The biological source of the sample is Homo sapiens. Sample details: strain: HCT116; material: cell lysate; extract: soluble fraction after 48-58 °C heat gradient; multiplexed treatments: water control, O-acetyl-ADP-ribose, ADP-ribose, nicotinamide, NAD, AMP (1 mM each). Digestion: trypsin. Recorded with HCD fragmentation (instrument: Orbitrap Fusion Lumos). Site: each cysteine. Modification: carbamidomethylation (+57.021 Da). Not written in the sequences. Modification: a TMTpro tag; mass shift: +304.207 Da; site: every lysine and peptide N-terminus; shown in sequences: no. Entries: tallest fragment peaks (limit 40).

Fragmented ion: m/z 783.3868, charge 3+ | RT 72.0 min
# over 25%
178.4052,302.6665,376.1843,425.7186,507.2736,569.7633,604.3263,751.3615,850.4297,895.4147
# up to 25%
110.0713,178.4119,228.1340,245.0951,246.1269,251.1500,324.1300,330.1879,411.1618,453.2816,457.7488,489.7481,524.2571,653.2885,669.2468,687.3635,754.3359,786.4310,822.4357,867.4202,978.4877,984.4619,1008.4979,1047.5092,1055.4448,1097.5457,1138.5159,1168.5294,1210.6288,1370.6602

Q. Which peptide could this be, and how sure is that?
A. SDPM(+15.99)VQCIIEESGEHIIA
Assignment confidence: 99%

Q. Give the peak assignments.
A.
- 110.0713: imm(H)
- 228.1340: int(VQ)
- 245.0951: int(PM(+15.99))
- 251.1500: int(HI)
- 324.1300: int(GEH)
- 411.1618: int(SGEH)
- 453.2816: y_4
- 507.2736: b_2
- 604.3263: b_3
- 687.3635: b_4-CH4SO
- 751.3615: b_4
- 786.4310: b_5-CH4SO
- 822.4357: a_5
- 850.4297: b_5
- 978.4877: b_6
- 984.4619: y_9
- 1097.5457: y_10
- 1138.5159: b_7
- 1210.6288: y_11
- 1370.6602: y_12

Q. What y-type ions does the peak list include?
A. y4, y9, y10, y11 and y12.

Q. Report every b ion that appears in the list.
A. b2, b3, b4, b5, b6 and b7.